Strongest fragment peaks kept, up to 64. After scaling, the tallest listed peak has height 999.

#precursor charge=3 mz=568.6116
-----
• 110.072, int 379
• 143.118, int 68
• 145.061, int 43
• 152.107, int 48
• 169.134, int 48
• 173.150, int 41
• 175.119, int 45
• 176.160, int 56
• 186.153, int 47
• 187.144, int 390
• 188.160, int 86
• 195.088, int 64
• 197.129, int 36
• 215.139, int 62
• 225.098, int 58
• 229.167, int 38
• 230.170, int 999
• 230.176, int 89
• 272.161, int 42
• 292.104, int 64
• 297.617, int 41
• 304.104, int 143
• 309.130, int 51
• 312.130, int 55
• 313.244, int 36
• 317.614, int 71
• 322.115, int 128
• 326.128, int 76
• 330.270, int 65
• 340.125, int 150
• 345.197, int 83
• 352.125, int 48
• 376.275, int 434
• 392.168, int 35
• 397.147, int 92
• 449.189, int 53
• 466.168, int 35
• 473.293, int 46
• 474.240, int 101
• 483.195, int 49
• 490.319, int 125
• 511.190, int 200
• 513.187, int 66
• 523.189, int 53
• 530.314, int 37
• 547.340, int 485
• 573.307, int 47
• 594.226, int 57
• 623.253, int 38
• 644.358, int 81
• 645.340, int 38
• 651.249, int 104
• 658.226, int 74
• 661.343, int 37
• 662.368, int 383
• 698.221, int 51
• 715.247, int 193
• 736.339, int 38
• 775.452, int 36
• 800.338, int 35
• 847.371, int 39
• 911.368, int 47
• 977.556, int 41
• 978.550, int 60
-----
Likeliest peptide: DSHGNM[+15.9949]GLTIDGNK[+229.1629]
Reliability: very high, 99%
Mods: oxidation on M6 and a TMT 6/10/11-plex tag on K14; Chemical formula: C66[13C]4H115N20[15N]O26S; Monoisotopic mass: 1702.8147 Da; Intensity explained: 72%; Cleavages seen: 10 of 13; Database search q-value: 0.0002; Taxon: Drosophila melanogaster; Precursor neutral mass: 1702.813 Da; Stretches of unproven order: D1-H3, L8-T9
Annotation: immonium H 110.072, int(LT-CO) 187.144, int(HG) 195.088, int(LT-H2O) 197.129, int(LT) 215.139, int(SH) 225.098, whole tag 230.170, int(GLT) 272.161, int(HGN) 309.130, a3 312.130, b3-H2O 322.115, b3 340.125, y1 376.275, b4 397.147, y2-NH3 473.293, a5 483.195, y2 490.319, b5 511.190, y3-NH3 530.314, y3 547.340, b6-CH4SO 594.226, y4-H2O 644.358, y4-NH3 645.340, b7-CH4SO 651.249, b6 658.226, y4 662.368, b7-NH3 698.221, b7 715.247, y5 775.452, b9-H2O 911.368

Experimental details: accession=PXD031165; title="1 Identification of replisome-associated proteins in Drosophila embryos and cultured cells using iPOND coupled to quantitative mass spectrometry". Sample origin: Drosophila melanogaster. Conditions of this sample: material: whole embryos; time: 3-5 h after egg laying (post-MZT); extract: iPOND streptavidin pull-down of EdU-labelled nascent chromatin; multiplexed conditions: EdU pulse and thymidine chase replicates. The protein sample was treated with trypsin for digestion. Acquired with HCD fragmentation.